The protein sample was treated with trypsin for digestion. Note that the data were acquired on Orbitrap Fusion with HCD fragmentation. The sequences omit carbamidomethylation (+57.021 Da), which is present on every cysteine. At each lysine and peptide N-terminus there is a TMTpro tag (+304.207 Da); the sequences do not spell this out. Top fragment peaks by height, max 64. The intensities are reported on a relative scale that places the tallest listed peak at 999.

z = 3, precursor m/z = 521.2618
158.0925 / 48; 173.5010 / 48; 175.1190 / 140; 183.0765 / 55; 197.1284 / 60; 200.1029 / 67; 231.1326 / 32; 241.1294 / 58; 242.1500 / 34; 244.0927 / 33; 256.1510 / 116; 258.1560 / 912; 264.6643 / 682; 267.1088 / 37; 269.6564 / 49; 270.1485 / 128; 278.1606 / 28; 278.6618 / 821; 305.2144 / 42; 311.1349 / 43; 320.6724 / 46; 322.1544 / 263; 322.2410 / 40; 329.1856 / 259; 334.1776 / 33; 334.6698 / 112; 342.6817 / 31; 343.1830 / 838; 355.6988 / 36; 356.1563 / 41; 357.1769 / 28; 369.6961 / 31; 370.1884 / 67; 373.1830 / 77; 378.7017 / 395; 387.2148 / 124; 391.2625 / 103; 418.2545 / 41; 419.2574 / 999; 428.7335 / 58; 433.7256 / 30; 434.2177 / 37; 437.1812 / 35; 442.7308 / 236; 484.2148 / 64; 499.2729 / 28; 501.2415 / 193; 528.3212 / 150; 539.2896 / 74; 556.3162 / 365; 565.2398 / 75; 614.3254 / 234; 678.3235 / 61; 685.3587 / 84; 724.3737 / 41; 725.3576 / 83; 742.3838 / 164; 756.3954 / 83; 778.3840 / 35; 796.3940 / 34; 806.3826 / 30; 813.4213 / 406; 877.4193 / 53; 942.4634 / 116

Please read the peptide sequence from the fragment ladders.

Precursor m/z 521.2618 at 3+ works out to 1560.764 Da neutral mass.

Reading from the C-terminal end, the y series starts at water plus a proton (19.018):
y1 175.1190: +156.1012 = R
y2 322.1544: +147.0354 = M(+15.99)
y3 437.1812: +115.0268 = D
y4 565.2398: +128.0586 = Q
y5 678.3235: +113.0837 = L/I
y6 806.3826: +128.0591 = Q
y7 877.4193: +71.0367 = A
Between the last y ion and the whole peptide (MH+): 684.35 = a gap of unknown composition

b ions read from the N-terminal end; the starting point is a proton (1.007):
b1 419.2574: +418.2501 = N with the terminal +304.21
b2 556.3162: +137.0588 = H
b3 685.3587: +129.0425 = E
b4 756.3954: +71.0367 = A

So the match is NHEAQIQDM(+15.99)R, and its mass works out to 1560.764 Da. Telling L from I takes more than these masses.

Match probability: 0.99
Assigned peaks: y1+ at 175.1190; y2+ at 322.1544; y3+ at 437.1812; y4+ at 565.2398; y5+ at 678.3235; y6+ at 806.3826; y7+ at 877.4193; b1+ at 419.2574; b2+ at 556.3162; b2++ at 278.6618; b3+ at 685.3587; b3++ at 343.1830; b4+ at 756.3954; b4++ at 378.7017; b5++ at 442.7308; b6++ at 499.2729; y1-NH3+ at 158.0925; y2-CH4SO+ at 258.1560; y3-CH4SO+ at 373.1830; y4-CH4SO+ at 501.2415; y5-CH4SO+ at 614.3254; y6-CH4SO+ at 742.3838; y7-CH4SO+ at 813.4213; y8-CH4SO+ at 942.4634; b2-NH3+ at 539.2896; b2-H2O++ at 269.6564; b2-NH3++ at 270.1485; b3-H2O++ at 334.1776; b3-NH3++ at 334.6698; b4-H2O++ at 369.6961; b4-NH3++ at 370.1884; b5-H2O++ at 433.7256; b5-NH3++ at 434.2177; a1+ at 391.2625; a2+ at 528.3212; internal-AQ at 200.1029; internal-QI at 242.1500; internal-QD at 244.0927; internal-HE at 267.1088; internal-IQD at 357.1769; tag ion at 305.2144